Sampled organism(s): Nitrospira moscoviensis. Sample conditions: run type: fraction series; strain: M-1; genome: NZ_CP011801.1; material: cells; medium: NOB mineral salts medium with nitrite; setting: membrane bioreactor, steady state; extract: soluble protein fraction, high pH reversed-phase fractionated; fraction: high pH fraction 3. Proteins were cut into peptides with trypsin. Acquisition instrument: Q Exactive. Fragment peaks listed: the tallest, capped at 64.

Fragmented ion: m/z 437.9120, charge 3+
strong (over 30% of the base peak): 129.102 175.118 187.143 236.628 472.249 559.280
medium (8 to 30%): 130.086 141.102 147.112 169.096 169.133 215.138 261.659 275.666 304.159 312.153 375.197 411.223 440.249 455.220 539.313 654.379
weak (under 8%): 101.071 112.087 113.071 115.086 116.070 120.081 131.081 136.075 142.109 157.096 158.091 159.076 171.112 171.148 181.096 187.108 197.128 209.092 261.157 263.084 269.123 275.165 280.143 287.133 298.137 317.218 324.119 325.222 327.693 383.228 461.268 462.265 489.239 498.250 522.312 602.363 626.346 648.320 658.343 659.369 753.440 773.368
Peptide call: TIKPVDVSPAER (high)
Modifications: none; Elemental formula: C57H98N16O19; Calculated monoisotopic mass: 1310.7194 Da; Precursor error: -4.0 ppm; Explained intensity: 63%; Cleavages seen: 8 of 11; From protein: Uncharacterized protein (NITMOv2_4282, A0A0K2GIG8); Protein positions: 166-177; Taxon: Nitrospira moscoviensis; Measured neutral mass: 1310.714 Da; Order not shown by the fragments: T1-I2, K3-V5
Assigned peaks: [(112.09, "imm. R-NH3"), (141.10, "int PA-CO"), (158.09, "y1-NH3"), (169.10, "int PA"), (175.12, "y1"), (187.11, "int VS"), (187.14, "a2"), (197.13, "b2-H2O"), (215.14, "b2"), (236.63, "y4++"), (280.14, "y5++"), (287.13, "y2-NH3"), (298.14, "int PAE"), (304.16, "y2"), (312.15, "int PVD"), (325.22, "b3-H2O"), (327.69, "b6++"), (375.20, "y3"), (411.22, "int PVDV"), (440.25, "int KPVD"), (455.22, "y4-NH3"), (472.25, "y4"), (498.25, "int PVDVS"), (559.28, "y5"), (654.38, "b6"), (658.34, "y6"), (753.44, "b7"), (773.37, "y7")]